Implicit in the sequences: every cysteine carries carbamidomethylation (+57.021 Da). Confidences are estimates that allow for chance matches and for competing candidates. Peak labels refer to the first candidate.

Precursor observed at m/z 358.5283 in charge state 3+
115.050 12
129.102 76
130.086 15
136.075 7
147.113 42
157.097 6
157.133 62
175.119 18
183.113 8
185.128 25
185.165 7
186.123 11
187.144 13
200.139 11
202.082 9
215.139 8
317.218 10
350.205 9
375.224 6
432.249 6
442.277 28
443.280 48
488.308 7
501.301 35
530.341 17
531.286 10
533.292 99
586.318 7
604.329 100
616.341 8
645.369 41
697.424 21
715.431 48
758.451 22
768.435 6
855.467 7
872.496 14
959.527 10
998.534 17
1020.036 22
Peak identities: {"b2": 115.050, "y1-H2O": 129.102, "y1-NH3": 130.086, "y1": 147.113, "y3-NH3++": 200.139, "b3": 202.082, "y4": 530.341, "y5": 645.369, "y6": 758.451, "y7-NH3": 855.467, "y7": 872.496, "y8": 959.527, "y9-H2O": 998.534}
ID: GGSNIDNIRK, firm, 99%
Modified residues: none | Calculated monoisotopic mass: 1072.5625 Da | Precursor mass error: +0.5 ppm | Matched intensity: 32% | Bond coverage: 6 of 9

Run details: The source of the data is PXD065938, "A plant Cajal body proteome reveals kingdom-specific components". Material from Nicotiana benthamiana was analysed. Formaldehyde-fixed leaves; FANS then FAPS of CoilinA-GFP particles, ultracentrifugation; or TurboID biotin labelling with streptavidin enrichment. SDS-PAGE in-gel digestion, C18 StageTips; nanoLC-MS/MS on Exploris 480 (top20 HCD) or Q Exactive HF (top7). The digesting enzyme was trypsin. Note that fragments of known charge are reported as if singly charged.